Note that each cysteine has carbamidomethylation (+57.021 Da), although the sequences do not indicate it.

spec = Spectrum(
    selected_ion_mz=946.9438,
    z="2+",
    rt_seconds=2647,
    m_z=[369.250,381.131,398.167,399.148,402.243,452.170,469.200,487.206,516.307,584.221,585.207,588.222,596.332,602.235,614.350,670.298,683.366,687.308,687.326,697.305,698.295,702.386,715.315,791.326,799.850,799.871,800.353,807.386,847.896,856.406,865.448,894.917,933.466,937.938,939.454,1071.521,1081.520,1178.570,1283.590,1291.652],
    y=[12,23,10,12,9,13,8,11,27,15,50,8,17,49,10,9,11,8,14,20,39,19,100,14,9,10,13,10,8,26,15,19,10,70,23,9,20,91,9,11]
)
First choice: QEASADLPSEYWQIQK
Est. probability: 90%
Elemental formula: C84H125N21O29 | Cleavages seen: 7 of 15 | Neutral mass: 1891.873 Da
Assigned peaks: 399.148 is b4-NH3, 469.200 is b5-H2O, 487.206 is b5, 516.307 is y4, 584.221 is b6-H2O, 585.207 is b6-NH3, 602.235 is b6, 687.326 is a7, 697.305 is b7-H2O, 698.295 is b7-NH3, 702.386 is y5, 715.315 is b7, 791.326 is PSEYWQ internal, 865.448 is y6, 937.938 is precursor-H2O²⁺, 1081.520 is y8, 1178.570 is y9, 1291.652 is y10

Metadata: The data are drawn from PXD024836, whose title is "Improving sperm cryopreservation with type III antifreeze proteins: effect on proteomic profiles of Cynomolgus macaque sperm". Experimental condition: organism: Macaca fascicularis; material: sperm. Proteolysis was carried out with trypsin. MS/MS acquired on timsTOF Pro.